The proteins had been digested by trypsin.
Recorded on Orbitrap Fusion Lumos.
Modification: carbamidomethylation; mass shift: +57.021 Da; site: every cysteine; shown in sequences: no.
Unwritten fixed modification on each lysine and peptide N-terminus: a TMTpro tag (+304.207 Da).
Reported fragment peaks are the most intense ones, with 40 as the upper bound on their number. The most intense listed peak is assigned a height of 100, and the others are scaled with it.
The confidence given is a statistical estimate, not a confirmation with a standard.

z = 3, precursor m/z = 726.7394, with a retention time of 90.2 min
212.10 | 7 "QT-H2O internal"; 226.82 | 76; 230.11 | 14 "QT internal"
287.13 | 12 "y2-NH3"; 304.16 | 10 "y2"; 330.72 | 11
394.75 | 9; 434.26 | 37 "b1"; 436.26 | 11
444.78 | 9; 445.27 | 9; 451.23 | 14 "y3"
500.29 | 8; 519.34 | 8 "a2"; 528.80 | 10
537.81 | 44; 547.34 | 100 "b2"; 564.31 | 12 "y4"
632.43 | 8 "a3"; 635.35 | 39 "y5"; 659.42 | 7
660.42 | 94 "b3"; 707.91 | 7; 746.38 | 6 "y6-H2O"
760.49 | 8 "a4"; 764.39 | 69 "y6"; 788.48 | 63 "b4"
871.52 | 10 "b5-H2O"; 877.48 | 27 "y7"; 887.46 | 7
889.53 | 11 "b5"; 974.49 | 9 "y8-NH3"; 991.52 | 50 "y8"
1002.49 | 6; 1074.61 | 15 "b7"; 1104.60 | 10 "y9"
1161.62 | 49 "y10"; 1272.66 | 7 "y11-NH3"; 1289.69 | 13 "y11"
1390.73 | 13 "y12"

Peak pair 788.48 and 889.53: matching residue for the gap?
With a residue mass of 101.05, threonine (T) matches the gap of 101.05.

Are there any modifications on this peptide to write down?
The answer is no.

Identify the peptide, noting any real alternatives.
EILQTQGLNIEALFRE [99%]

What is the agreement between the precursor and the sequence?
From the calculated m/z, 726.7412, an error of -2.4 ppm follows.

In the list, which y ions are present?
y2, y3, y4, y5, y6, y7, y8, y9, y10, y11 and y12.

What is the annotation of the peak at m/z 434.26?
That's b1 at m/z 434.26, in other words the first residue (E), charge 1+.

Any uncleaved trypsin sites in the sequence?
missed=1; after R15.